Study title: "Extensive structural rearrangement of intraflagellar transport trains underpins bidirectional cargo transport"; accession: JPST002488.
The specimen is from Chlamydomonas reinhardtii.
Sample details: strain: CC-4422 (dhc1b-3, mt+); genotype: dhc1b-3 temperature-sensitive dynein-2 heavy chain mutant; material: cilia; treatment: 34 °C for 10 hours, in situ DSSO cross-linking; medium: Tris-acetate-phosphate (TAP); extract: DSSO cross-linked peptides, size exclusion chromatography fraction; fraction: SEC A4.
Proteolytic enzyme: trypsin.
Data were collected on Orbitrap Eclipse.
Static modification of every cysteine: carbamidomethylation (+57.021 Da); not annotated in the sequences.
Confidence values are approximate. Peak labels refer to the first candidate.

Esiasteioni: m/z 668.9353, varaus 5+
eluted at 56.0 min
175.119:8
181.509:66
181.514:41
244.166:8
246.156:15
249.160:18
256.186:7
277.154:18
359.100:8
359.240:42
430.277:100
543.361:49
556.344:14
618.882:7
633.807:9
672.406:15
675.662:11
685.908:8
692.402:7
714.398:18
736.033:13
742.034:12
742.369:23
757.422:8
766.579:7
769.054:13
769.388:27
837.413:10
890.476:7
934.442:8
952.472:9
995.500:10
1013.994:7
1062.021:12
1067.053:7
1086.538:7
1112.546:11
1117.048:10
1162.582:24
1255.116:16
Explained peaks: y1 +R 175.119, y2 +A 246.156, y3 +I 359.240, y4 +A 430.277, y5 +L 543.361, y6 +E 672.406, b2 +YI 277.154, b16(2+) 934.442, b18(2+) +RV 1062.021, b19(2+) +T 1112.546, b19(3+) 742.034, b22(2+) +VAD 1255.116, a2 249.160, b19(3+) isotope 742.369
Top candidate: YIQDAIREFEGTSEEVRVTVADCELAIAR
Chance of being right: 0.90
Modifications: only the fixed ones; Calculated mass: 3339.6405 Da; Error: -0.1 ppm; Cleavages seen: 11 of 28; Order not fixed by the main ion series: Y1-I2, Q3-V16, R17-V18, V20-D22